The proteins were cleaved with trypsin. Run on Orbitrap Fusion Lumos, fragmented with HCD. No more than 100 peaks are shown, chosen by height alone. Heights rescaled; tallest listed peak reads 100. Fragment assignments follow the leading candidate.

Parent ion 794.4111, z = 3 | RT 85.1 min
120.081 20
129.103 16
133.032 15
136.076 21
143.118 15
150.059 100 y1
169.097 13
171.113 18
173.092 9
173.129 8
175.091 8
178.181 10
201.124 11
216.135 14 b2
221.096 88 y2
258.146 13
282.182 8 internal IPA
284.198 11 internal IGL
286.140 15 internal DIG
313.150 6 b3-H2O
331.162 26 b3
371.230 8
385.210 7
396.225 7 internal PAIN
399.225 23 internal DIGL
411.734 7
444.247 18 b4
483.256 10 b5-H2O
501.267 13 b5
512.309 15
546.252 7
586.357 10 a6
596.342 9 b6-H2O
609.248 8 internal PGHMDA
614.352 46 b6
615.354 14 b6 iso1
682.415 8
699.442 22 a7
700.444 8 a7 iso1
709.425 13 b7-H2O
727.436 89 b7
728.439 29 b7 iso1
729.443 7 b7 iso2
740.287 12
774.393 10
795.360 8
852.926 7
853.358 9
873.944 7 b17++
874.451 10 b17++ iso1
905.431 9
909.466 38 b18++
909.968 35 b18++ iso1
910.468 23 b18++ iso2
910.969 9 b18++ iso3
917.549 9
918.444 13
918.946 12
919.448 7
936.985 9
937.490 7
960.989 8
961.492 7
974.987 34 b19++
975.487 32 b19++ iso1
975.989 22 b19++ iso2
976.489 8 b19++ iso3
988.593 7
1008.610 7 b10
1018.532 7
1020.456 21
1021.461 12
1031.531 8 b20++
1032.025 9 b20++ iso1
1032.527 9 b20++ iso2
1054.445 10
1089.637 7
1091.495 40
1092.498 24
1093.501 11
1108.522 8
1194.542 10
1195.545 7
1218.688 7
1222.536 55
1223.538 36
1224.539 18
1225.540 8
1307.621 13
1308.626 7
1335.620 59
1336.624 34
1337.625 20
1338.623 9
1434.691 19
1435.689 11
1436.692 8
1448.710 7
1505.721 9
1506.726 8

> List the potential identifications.
SKDIGLIPAINSPGHMDAMLVAM
Match confidence: 99%